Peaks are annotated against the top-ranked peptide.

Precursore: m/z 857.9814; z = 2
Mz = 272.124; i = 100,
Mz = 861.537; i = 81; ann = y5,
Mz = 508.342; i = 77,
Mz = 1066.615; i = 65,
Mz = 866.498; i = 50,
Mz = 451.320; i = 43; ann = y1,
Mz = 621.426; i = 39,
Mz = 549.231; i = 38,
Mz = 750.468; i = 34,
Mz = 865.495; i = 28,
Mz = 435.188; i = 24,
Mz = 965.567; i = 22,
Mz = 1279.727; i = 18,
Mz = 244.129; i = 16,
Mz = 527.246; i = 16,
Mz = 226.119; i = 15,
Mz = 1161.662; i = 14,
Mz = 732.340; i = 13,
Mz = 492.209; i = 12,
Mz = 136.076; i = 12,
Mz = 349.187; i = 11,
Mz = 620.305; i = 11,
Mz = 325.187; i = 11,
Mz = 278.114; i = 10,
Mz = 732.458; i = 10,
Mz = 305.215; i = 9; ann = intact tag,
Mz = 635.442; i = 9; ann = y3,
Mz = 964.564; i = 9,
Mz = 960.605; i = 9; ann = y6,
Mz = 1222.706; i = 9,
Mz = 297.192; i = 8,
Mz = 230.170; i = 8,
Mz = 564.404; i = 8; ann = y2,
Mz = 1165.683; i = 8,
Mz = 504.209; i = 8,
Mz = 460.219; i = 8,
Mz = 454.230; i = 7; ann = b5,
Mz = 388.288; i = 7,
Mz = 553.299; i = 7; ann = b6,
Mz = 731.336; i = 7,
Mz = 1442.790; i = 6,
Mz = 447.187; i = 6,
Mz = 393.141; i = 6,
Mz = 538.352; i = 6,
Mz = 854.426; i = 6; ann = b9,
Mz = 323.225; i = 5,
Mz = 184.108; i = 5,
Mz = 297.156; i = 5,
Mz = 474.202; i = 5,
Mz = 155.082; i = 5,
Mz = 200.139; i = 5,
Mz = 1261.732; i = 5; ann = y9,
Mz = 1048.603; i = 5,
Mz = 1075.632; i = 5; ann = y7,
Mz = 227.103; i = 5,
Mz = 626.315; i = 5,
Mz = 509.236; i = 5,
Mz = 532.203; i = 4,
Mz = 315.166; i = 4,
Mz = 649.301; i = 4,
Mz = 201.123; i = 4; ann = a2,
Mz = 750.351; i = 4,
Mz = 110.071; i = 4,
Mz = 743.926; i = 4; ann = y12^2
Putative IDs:
- LDPGAVSDVPEAIK[TMTpro] (0.99)
Mods: a TMTpro tag on K14
Monoisotopic mass: 1713.9474 Da
Precursor mass error: +0.5 ppm
Share of listed intensity explained: 20%
Bonds covered: 9 of 13
Neutral mass: 1713.948 Da

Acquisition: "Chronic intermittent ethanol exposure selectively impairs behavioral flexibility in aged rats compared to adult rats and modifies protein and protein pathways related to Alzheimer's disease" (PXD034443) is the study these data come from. Taxonomy: Rattus norvegicus. The sample: material: hippocampus; time: young adult (8 weeks old at start); tmt mix: ethanol gavage and water gavage rats; fraction: 11. Peptides were generated by digestion with trypsin. The instrument was Q Exactive HF.